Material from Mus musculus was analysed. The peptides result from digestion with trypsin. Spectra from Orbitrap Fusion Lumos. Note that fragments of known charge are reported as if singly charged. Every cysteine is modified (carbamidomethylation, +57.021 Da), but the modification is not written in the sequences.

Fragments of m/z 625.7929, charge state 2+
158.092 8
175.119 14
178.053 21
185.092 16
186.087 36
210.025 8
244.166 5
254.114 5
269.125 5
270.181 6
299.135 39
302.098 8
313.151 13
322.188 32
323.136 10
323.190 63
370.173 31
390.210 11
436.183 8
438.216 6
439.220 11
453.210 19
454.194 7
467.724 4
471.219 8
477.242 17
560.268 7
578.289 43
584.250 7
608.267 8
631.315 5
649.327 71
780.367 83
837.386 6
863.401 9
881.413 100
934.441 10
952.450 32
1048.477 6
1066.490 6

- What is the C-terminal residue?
  The residue is arginine (R).

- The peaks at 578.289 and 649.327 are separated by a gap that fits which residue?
  Delta = 71.038; match: alanine (A) (residue mass 71.037).

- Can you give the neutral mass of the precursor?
  1249.571 Da [(m/z − 1.00728) × 2].

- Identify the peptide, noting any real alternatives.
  {"(+42.01)-AANATMATSGSAR": 0.99}

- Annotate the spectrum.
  [(158.092, "y1-NH3"), (175.119, "y1"), (185.092, "b2"), (186.087, "internal AN"), (299.135, "b3"), (370.173, "b4"), (390.210, "y4"), (453.210, "b5-H2O"), (454.194, "b5-NH3"), (467.724, "y10-H2O^2"), (471.219, "b5"), (477.242, "y5"), (578.289, "y6"), (584.250, "b6-H2O"), (631.315, "y7-H2O"), (649.327, "y7"), (780.367, "y8"), (863.401, "y9-H2O"), (881.413, "y9"), (934.441, "y10-H2O"), (952.450, "y10"), (1048.477, "y11-H2O"), (1066.490, "y11")]